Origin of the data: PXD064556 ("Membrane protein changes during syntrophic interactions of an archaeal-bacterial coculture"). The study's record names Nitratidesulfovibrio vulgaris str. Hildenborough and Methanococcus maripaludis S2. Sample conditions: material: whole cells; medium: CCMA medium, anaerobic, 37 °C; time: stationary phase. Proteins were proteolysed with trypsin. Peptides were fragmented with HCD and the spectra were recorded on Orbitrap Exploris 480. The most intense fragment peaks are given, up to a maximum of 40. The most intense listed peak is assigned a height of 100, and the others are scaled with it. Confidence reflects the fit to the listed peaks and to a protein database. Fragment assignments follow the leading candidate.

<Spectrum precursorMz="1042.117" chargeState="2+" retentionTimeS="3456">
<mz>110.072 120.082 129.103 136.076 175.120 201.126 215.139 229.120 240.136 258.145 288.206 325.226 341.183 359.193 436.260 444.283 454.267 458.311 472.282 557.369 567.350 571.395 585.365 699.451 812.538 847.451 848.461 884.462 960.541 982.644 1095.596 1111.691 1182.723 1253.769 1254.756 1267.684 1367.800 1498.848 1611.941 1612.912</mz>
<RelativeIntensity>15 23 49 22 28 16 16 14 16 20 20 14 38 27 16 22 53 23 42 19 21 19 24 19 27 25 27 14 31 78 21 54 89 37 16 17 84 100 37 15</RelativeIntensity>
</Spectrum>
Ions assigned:
- y1, 175.120
- y2, 288.206
- y4, 458.311
- y5, 571.395
- y6, 699.451
- y7, 812.538
- y9, 982.644
- y10, 1111.691
- y11, 1182.723
- y12, 1253.769
- y13, 1367.800
- y14, 1498.848
- y15, 1611.941
- b3, 258.145
- b4, 359.193
- b5, 472.282
- b6, 585.365
- b3-H2O, 240.136
- b4-H2O, 341.183
- b5-H2O, 454.267
- b6-H2O, 567.350
- b9-NH3, 884.462
- a5, 444.283
- a6, 557.369
- int(LT), 215.139
Best match: SGLTLIMNAAEGLLQLAVLR
Match confidence: 0.90
Theoretical neutral mass: 2082.1871 Da | Share of listed intensity explained: 74% | Bond coverage: 15 of 19 | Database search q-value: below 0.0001 | Taxon: Nitratidesulfovibrio vulgaris | Order taken from the database: S1-L3, G12-L13, A17-V18